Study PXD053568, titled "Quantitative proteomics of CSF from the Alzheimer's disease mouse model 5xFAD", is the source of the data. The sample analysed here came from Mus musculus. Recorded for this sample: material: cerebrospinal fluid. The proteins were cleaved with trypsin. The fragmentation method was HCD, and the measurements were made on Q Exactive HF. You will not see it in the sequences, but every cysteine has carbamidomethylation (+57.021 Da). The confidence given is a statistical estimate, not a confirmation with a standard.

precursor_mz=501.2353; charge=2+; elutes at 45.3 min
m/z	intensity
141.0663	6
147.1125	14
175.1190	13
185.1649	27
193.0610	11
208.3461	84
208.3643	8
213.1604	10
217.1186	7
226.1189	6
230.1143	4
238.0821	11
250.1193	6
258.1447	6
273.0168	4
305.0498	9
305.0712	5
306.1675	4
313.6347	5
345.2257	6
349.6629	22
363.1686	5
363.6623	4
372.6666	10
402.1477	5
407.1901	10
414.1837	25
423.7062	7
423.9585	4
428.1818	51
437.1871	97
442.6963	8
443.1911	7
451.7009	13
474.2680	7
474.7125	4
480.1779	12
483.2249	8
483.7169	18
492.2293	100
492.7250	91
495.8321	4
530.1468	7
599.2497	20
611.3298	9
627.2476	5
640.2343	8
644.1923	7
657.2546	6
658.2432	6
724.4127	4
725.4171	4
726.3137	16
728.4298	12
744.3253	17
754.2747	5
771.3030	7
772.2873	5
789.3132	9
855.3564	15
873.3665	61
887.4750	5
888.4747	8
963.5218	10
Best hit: VINDFVEK, carrying a calcium ion in place of two protons (+37.947 Da) at an undetermined site
Match confidence: 90%
Neutral mass: 1000.456 Da
Identified fragments:
147.1125	y1
185.1649	a2
213.1604	b2
258.1447	y2-H2O
442.6963	y7-H2O^2
443.1911	y7-NH3^2
451.7009	y7^2
480.1779	b4
492.2293	prec-H2O^2
492.7250	prec-NH3^2
599.2497	a5
627.2476	b5
657.2546	y5-H2O
658.2432	y5-NH3
726.3137	b6
771.3030	y6-H2O
772.2873	y6-NH3
789.3132	y6
855.3564	b7